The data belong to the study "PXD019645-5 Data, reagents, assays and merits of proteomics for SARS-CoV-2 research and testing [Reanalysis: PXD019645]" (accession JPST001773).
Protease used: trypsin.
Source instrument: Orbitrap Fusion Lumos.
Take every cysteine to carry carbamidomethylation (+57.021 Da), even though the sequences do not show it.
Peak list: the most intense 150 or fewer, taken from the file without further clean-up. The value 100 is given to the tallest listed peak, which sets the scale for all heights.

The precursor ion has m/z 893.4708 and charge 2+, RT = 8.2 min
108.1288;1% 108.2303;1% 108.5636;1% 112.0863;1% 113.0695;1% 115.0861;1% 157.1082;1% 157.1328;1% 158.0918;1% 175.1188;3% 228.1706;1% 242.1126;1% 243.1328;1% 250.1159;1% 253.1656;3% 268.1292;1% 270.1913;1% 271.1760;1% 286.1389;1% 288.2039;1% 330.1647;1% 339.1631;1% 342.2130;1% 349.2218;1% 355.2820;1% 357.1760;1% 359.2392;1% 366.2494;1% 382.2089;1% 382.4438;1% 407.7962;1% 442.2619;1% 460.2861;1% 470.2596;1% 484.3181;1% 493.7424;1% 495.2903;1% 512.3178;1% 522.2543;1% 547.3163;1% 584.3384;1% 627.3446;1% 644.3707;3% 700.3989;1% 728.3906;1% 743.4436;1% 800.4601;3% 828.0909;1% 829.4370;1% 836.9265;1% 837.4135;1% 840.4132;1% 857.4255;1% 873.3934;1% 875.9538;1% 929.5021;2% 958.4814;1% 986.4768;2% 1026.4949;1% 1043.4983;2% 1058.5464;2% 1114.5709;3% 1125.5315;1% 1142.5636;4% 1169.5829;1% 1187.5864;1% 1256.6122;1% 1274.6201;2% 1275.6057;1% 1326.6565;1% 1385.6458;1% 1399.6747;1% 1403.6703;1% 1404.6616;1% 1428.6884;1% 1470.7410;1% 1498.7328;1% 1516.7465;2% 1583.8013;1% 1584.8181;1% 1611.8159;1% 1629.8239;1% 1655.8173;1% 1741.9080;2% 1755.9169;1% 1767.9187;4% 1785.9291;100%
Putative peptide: IRLESEEEGVPSTAIR
Est. probability: 99%
Molecular formula: C75H128N22O28; Calculated monoisotopic mass: 1784.9268 Da; Intensity explained: 90%; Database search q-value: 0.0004
Peak identities: 112.0863 = immonium R-NH3, 157.1082 = y1-H2O, 158.0918 = y1-NH3, 175.1188 = y1, 253.1656 = b2-NH3, 268.1292 = internal-EGV-H2O, 270.1913 = b2, 271.1760 = y2-NH3, 286.1389 = internal-EGV, 288.2039 = y2, 330.1647 = internal-LES, 342.2130 = y3-NH3, 355.2820 = a3, 357.1760 = internal-PSTA, 359.2392 = y3, 366.2494 = b3-NH3, 460.2861 = y4, 470.2596 = internal-PSTAI, 493.7424 = b8^2, 495.2903 = b4-NH3, 512.3178 = b4, 522.2543 = b9^2, 547.3163 = y5, 627.3446 = y6-NH3, 644.3707 = y6, 700.3989 = a6, 728.3906 = b6, 743.4436 = y7, 800.4601 = y8, 836.9265 = y15^2, 840.4132 = b7-NH3, 929.5021 = y9, 958.4814 = a8, 986.4768 = b8, 1043.4983 = b9, 1058.5464 = y10, 1114.5709 = a10, 1125.5315 = b10-NH3, 1142.5636 = b10, 1169.5829 = y11-H2O, 1187.5864 = y11, 1256.6122 = y12-H2O, 1274.6201 = y12, 1326.6565 = b12, 1385.6458 = y13-H2O, 1403.6703 = y13, 1404.6616 = y13+i, 1470.7410 = a14, 1498.7328 = b14, 1516.7465 = y14, 1611.8159 = b15, 1655.8173 = y15-NH3, 1785.9291 = parent